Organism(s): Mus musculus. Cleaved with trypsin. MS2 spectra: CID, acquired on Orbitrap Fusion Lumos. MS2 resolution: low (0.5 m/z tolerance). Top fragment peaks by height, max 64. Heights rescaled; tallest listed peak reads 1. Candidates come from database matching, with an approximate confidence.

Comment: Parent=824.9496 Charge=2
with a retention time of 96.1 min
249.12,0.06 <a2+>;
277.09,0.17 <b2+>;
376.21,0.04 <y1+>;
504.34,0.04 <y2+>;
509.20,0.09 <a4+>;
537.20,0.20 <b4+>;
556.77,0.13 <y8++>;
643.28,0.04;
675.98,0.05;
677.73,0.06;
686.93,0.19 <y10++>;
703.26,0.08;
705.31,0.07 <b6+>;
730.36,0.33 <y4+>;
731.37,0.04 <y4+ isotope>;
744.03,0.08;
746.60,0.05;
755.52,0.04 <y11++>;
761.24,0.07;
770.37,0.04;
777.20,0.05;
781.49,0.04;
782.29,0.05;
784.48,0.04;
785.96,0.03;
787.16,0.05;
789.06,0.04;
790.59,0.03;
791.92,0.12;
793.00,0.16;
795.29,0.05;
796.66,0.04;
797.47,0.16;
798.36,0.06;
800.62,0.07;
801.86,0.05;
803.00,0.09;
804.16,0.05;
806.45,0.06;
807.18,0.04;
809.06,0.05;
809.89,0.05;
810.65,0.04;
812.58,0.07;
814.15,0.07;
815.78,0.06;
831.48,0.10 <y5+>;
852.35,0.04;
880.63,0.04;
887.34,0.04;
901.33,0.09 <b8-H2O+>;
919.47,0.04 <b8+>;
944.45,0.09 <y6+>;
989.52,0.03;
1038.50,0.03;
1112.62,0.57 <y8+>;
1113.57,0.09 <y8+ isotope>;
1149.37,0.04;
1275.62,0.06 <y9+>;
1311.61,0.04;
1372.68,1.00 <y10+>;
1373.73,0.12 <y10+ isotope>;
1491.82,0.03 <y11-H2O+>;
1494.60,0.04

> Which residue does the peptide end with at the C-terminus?
Lysine, written K.

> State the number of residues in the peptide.
12 residues in total.

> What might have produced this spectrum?
(ac)-PHPYPALTPEQK(tmt), very high

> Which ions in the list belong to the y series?
y1, y2, y4, y5, y6, y8, y9, y10 and y11.

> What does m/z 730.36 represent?
You are looking at y4+ at m/z 730.36, which corresponds to the last 4 residues (PEQK), charge 1+.

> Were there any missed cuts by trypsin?
No missed sites.

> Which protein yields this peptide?
Fructose-bisphosphate aldolase A (Aldoa, P05064), residues 2 to 13.